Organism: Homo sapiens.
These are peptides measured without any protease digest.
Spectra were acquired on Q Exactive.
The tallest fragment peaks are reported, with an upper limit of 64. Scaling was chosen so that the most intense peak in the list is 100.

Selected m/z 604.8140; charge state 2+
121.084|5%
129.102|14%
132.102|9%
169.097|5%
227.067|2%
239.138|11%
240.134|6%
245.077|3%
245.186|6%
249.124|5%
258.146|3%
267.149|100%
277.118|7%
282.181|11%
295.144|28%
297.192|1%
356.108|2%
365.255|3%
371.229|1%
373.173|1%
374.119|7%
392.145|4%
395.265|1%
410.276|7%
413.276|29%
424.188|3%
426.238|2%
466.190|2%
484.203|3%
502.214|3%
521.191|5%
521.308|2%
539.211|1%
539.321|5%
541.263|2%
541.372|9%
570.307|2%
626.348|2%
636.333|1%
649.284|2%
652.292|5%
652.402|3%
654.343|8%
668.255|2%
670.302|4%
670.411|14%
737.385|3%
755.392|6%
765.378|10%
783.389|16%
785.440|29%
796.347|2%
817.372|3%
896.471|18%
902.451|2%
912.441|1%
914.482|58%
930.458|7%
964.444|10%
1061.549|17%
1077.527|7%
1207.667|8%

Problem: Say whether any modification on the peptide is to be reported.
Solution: No modification to report.

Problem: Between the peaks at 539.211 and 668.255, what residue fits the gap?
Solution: The gap is 129.044, which matches glutamate (E), residue mass 129.043.

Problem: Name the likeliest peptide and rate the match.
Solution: FFEDEKPALL
Est. probability: 99%

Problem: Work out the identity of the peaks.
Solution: 132.10 = y1, 169.10 = PA internal, 227.07 = ED-H2O internal, 240.13 = EK-H2O internal, 245.08 = ED internal, 245.19 = y2, 249.12 = FE-CO internal, 258.15 = EK internal, 267.15 = a2, 277.12 = FE internal, 282.18 = PAL internal, 295.14 = b2, 297.19 = KPA internal, 356.11 = EDE-H2O internal, 373.17 = DEK internal, 374.12 = EDE internal, 392.15 = FED internal, 395.27 = y4-H2O, 410.28 = KPAL internal, 413.28 = y4, 424.19 = b3, 426.24 = EKPA internal, 502.21 = EDEK internal, 521.19 = FEDE internal, 539.21 = b4, 541.37 = y5, 652.40 = y6-H2O, 668.26 = b5, 670.41 = y6, 785.44 = y7, 796.35 = b6, 896.47 = y8-H2O, 914.48 = y8, 964.44 = b8, 1061.55 = y9, 1077.53 = b9

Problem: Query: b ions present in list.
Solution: b2, b3, b4, b5, b6, b8 and b9.